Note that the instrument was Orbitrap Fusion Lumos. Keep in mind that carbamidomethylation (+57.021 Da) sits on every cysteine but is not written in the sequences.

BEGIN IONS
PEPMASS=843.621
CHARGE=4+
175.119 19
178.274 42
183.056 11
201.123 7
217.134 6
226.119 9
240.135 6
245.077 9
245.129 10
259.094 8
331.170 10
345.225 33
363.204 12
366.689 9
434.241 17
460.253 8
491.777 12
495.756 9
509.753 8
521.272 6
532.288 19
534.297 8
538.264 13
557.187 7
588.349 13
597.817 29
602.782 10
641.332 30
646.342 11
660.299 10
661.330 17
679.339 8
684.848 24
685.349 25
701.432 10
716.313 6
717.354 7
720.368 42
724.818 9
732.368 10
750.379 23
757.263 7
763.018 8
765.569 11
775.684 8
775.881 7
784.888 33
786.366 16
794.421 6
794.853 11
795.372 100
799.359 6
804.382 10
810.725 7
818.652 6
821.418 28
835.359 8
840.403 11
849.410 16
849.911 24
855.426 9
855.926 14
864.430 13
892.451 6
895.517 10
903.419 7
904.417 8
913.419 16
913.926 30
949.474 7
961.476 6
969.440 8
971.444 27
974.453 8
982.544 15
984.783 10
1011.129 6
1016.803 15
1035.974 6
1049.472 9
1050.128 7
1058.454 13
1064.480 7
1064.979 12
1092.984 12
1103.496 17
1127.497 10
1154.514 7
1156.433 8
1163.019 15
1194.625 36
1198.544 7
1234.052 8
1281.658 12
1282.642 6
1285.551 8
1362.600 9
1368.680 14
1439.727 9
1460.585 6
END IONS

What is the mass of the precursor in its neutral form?
3370.455 Da; that is (m/z − 1.00728) times 4.

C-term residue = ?
Arginine, R.

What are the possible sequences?
GAPPPAASASAAAS[Phospho]GGEDEEEASSPDSGHLKDGIR
Estimated confidence: high
Alternatives: GAPPPAAS[Phospho]ASAAASGGEDEEEASSPDSGHLKDGIR [very low]
The fragments leave the site open.

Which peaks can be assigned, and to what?
175.119 y1; 226.119 b3; 240.135 internal PAA; 345.225 y3; 363.204 internal APPP; 434.241 internal PPPAA; 460.253 y4; 491.777 y9^2+; 521.272 internal PPPAAS; 588.349 y5; 597.817 y11^2+; 641.332 y12^2+; 684.848 y13^2+; 685.349 y13^2+ isotope; 701.432 y6; 720.368 b9; 775.881 y15-H2O^2+; 784.888 y15^2+; 840.403 y16-H2O^2+; 849.410 y16^2+; 849.911 y16^2+ isotope; 895.517 y8; 913.926 y17^2+; 949.474 b12; 971.444 y18^2+; 982.544 y9; 1035.974 y19^2+; 1064.480 y20^2+; 1064.979 y20^2+ isotope; 1092.984 y21^2+; 1127.497 y22-H3PO4^2+; 1163.019 y23-H3PO4^2+; 1194.625 y11; 1198.544 y24-H3PO4^2+; 1234.052 y25-H3PO4^2+; 1281.658 y12; 1282.642 y12 isotope; 1368.680 y13; 1439.727 y14

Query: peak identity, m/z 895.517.
Peak at m/z 895.517, assigned y8: the last 8 residues (GHLKDGIR), charge 1+.